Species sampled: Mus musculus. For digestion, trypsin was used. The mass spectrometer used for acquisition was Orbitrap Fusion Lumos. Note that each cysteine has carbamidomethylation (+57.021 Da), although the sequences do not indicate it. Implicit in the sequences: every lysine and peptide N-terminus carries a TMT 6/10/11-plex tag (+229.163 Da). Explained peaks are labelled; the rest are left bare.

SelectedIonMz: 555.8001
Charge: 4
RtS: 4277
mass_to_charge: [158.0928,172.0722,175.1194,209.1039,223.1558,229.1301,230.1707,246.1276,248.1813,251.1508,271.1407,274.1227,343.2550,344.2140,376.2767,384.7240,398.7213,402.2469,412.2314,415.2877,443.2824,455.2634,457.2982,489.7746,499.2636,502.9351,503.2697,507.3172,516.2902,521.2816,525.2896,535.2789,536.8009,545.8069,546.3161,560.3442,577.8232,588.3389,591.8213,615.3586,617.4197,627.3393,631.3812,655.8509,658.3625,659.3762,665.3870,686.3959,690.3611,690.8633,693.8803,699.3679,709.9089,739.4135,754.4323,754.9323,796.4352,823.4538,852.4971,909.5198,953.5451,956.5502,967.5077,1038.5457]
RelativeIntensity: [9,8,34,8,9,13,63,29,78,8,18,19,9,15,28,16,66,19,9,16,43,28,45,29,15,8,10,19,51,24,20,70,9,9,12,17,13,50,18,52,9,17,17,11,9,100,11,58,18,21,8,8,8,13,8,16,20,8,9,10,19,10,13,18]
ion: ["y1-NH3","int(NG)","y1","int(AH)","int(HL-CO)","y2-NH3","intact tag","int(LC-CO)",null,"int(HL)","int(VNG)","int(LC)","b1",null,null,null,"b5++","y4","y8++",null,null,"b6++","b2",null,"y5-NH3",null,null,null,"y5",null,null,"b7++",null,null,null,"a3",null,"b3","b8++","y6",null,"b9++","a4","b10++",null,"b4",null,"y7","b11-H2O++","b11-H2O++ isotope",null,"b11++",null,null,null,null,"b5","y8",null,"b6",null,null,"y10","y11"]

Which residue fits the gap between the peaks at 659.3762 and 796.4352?
That is a gap of 137.0590, so it matches histidine (H) (residue mass 137.0589).

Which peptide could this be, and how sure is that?
INMAHLCIAGSHAVNGVAR
Match probability: 0.99

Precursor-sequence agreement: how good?
The calculated m/z equals 555.7977; accordingly, the error equals +4.2 ppm.

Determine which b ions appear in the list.
b1, b2, b3, b4, b5, b6, b7, b8, b9, b10 and b11.

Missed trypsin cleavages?
No missed sites.

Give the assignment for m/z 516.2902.
Peak m/z 516.2902 -> y5: the last 5 residues (NGVAR), charge 1+.